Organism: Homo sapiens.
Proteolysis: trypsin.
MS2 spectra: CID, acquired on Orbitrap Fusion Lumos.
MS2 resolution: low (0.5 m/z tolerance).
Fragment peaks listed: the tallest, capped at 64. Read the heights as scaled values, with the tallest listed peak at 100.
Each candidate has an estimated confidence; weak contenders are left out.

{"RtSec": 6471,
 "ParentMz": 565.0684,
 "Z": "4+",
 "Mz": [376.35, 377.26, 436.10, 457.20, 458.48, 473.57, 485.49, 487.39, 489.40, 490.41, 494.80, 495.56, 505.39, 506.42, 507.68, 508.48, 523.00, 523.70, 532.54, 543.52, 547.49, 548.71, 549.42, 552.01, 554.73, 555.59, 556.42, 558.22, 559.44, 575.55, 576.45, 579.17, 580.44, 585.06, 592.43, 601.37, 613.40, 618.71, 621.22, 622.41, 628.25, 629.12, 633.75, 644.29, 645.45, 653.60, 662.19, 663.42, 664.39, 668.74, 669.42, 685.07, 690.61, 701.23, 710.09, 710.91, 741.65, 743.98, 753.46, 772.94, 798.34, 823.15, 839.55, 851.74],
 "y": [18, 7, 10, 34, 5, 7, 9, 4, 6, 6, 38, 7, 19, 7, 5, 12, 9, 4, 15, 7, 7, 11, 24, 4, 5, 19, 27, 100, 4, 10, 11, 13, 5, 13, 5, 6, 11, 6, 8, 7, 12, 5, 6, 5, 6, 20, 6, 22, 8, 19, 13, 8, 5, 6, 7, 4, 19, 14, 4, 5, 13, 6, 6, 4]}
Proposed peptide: [TMT6plex]-AGVVGPELHEQLLSAEK[TMT6plex] with a sodium ion in place of a proton (+21.982 Da); the site is not settled, probable, 90%
Precursor neutral mass: 2256.244 Da
Annotation: y1 at 376.35, b3 at 457.20, y2-H2O at 487.39, y2 at 505.39, y2 isotope at 506.42, b4 at 556.42, y3 at 576.45, y8 2+ at 585.06, b5 at 613.40, b10 2+ at 621.22, y4-H2O at 645.45, y9 2+ at 653.60, y4 at 663.42, y4 isotope at 664.39, y10 2+ at 710.09, b12 2+ at 741.65, b13 2+ at 798.34, b7 at 839.55